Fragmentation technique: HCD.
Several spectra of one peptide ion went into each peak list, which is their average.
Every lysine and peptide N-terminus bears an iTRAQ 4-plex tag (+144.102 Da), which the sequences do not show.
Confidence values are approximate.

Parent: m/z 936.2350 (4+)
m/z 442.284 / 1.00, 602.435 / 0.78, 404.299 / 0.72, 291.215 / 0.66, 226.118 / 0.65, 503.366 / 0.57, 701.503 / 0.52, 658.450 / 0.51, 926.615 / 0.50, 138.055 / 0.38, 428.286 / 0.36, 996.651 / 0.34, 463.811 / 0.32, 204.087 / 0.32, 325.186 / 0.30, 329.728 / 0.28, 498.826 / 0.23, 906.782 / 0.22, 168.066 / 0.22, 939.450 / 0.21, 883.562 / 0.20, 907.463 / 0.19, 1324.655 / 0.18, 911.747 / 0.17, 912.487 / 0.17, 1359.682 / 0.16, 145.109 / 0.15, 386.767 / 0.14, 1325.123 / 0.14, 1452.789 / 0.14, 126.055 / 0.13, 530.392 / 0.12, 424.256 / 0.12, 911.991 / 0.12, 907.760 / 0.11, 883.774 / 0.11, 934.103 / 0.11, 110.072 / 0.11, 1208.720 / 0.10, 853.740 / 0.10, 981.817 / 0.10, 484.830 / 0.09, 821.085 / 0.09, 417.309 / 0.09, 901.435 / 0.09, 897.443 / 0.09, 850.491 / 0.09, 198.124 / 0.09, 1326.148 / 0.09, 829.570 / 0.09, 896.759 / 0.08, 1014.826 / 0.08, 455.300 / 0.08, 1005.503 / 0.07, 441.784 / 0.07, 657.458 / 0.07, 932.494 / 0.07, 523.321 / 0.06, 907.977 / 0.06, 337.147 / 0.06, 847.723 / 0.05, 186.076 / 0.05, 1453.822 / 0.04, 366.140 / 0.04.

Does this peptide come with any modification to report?
Yes, it bears phosphorylation on S14.

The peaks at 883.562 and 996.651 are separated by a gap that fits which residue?
A gap of 113.089 fits leucine or isoleucine (L/I), residue mass 113.084.

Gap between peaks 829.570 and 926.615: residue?
That is a gap of 97.045, so it matches proline (P) (residue mass 97.053).

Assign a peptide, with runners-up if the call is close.
KIQPQLPDEDGNHS[Phospho]DKEDEQPQVVVLK
Estimated probability: 99%
Could also be: none close

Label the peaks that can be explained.
* 291.215 = y1
* 404.299 = y2
* 503.366 = y3
* 602.435 = y4
* 701.503 = y5
* 829.570 = y6
* 926.615 = y7
* 463.811 = y7^2+
* 850.491 = y12^2+
* 1325.123 = y20^2+
* 417.309 = b1
* 530.392 = b2
* 658.450 = b3
* 329.728 = b3^2+
* 883.562 = b5
* 442.284 = b5^2+
* 996.651 = b6
* 498.826 = b6^2+
* 1208.720 = b8
* 1452.789 = b10
* 853.740 = b18^3+
* 896.759 = b19^3+
* 939.450 = b20^3+
* 455.300 = y7-NH3^2+
* 1324.655 = y21-H3PO4^2+
* 1359.682 = b20-H3PO4^2+
* 911.747 = parent-H3PO4^4+
* 198.124 = int(QP-CO)
* 226.118 = int(QP)
* 325.186 = int(PQV)
* 424.256 = int(PQVV)
* 523.321 = int(PQVVV)
* 110.072 = imm. H
* 145.109 = whole tag
* 911.991 = parent-H3PO4^4+ isotope

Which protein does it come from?
Uncharacterized protein KIAA1143 homolog (Q8K039), residues 37 to 63.